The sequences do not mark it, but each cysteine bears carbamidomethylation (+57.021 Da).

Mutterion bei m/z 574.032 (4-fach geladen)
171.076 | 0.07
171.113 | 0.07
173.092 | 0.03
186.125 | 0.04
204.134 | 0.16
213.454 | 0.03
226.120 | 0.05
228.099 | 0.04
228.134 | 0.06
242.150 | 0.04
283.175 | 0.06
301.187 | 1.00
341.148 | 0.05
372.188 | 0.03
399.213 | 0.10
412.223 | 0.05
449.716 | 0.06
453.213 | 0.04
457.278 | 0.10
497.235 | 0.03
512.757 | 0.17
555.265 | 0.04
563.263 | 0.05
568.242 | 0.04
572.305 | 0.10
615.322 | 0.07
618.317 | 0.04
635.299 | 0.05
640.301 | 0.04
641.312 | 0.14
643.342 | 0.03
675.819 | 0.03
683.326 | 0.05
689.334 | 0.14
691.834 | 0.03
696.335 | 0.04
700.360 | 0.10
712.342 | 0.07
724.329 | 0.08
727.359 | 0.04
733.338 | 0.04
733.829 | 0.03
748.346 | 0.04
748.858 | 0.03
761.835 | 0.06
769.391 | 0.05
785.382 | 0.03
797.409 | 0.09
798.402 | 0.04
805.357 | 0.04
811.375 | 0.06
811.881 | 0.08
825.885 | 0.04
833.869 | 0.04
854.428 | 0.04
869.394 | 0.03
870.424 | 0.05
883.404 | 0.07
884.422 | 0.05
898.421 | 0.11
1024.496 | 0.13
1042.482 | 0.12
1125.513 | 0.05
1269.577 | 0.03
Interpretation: GGLGSP[+15.9949]GP[+15.9949]KGDKGEP[+15.9949]GGPGADGVPGK
Certainty: weak, 55%
Could also be: anything else [weak, 45%]
Peak labels: 171.076 int P[+15.9949]G | 171.113 int GL | 186.125 y(2)-18 | 204.134 y(2) | 226.120 int PGA | 228.099 int P[+15.9949]GG | 228.134 b(3) | 242.150 int P[+15.9949]K | 283.175 y(3)-18 | 301.187 y(3) | 341.148 int PGAD | 372.188 b(5) | 399.213 y(9)^2 | 412.223 int P[+15.9949]GP[+15.9949]K | 457.278 y(5) | 497.235 int PGADGV | 512.757 y(12)^2 | 572.305 y(6) | 635.299 b(14)^2 | 641.312 y(21)^3 | 643.342 y(7) | 683.326 y(8)-17 | 689.334 y(23)^3 | 691.834 b(15)^2 | 700.360 y(8) | 727.359 y(16)^2 | 748.858 b(17)^2 | 797.409 y(9) | 825.885 b(19)^2 | 854.428 y(10) | 1024.496 y(12)

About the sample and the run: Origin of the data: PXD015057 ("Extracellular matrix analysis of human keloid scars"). The analysed material came from Homo sapiens. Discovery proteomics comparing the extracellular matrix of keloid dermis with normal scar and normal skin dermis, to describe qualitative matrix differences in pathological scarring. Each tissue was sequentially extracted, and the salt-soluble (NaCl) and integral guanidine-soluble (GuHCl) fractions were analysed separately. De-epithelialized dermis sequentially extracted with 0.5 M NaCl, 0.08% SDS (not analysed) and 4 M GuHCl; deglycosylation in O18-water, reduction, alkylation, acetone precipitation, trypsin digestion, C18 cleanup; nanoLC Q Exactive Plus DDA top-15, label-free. For digestion, trypsin was used.